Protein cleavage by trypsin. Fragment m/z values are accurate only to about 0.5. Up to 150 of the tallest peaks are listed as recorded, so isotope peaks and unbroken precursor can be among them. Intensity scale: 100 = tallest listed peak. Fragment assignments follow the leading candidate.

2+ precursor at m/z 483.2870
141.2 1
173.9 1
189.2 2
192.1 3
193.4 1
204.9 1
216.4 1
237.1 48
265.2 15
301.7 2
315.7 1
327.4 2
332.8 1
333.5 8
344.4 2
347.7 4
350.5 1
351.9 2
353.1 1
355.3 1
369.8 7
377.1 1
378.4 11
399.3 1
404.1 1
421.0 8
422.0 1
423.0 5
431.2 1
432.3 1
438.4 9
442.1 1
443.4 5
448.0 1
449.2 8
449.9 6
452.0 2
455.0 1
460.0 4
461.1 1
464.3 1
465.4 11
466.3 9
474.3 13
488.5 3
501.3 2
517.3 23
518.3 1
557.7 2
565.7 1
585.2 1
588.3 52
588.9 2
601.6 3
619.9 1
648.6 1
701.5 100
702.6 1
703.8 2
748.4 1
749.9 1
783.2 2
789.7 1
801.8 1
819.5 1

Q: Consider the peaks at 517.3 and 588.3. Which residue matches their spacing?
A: A gap of 71.0 fits alanine (A), residue mass 71.0.

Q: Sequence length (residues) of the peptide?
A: The peptide has 9 residues.

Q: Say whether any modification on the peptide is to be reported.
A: No, nothing to report.

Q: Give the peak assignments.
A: y5 (517.3) | y6 (588.3) | y7 (701.5) | b2 (265.2) | b3 (378.4) | b4 (449.2) | y4-NH3 (443.4) | a2 (237.1) | parent-H2O^2+ (474.3) | y5 isotope (518.3) | y7 isotope (702.6)

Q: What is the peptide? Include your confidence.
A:
#1 TYLAGLTVK: 0.99

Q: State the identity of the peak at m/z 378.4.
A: m/z 378.4 corresponds to b3, i.e. the first 3 residues (TYL), charge 1+.

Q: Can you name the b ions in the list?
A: b2, b3 and b4.

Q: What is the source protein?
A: GmrSD restriction endonucleases C-terminal domain-containing protein (M408DRAFT_52856, A0A0C3AST3), residues 17 to 25.